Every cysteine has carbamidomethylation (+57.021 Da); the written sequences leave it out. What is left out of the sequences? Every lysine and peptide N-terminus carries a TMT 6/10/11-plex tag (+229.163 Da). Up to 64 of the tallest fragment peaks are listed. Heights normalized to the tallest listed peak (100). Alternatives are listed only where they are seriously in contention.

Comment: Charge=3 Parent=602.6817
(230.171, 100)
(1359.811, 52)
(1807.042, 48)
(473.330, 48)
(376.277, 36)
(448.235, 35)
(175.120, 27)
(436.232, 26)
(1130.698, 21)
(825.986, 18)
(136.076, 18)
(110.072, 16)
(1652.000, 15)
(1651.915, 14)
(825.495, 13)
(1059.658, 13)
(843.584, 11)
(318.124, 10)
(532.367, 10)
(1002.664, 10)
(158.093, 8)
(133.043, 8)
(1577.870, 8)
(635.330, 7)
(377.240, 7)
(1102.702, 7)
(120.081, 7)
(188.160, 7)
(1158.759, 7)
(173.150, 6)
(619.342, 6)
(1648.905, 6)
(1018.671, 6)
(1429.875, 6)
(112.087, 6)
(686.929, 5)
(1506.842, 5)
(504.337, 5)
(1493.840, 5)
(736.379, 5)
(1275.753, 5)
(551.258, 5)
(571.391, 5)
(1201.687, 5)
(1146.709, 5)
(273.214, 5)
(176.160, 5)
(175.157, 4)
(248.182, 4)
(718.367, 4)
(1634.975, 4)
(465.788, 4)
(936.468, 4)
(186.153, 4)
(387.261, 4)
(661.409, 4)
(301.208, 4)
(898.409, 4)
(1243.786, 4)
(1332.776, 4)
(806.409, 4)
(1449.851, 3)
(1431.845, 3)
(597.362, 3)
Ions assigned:
- y1 +R, 175.120
- y3 +LC, 448.235
- b1 +A, 301.208
- b7, 1059.658
- b8 +A, 1130.698
- b9 +I, 1243.786
- y1-NH3, 158.093
- y2-NH3, 318.124
- a1, 273.214
- a8, 1102.702
- imm. R-NH3, 112.087
- imm. C(cam), 133.043
- intact tag, 230.171
First choice: AGKGVTSAIDLCR, probability 99%
PTMs: only the fixed ones | Elemental formula: C71[13C]8H138N20[15N]2O23S | Calculated monoisotopic mass: 1805.0235 Da | Cleavages seen: 6 of 12 | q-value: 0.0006 | From protein: All trans-polyprenyl-diphosphate synthase PDSS2 (PDSS2, Q86YH6) | Taxon: Homo sapiens | Order taken from the database: G2-S7, L11-C12

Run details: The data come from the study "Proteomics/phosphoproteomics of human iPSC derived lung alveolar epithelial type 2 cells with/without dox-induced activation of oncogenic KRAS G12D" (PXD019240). The sample material stems from Homo sapiens. The sample: strain: iPSC line with NKX2-1 GFP and SFTPC tdTomato reporters; material: iPSC-derived alveolar epithelial type 2 cells; genotype: doxycycline-inducible KRAS G12D in AAVS1; extract: whole proteome; tmt mix: doxycycline vs vehicle. Cleaved with trypsin. Data were collected on Q Exactive HF-X. These are deconvoluted peaks, so an ion of higher charge, the precursor included, can appear at its 1+ m/z.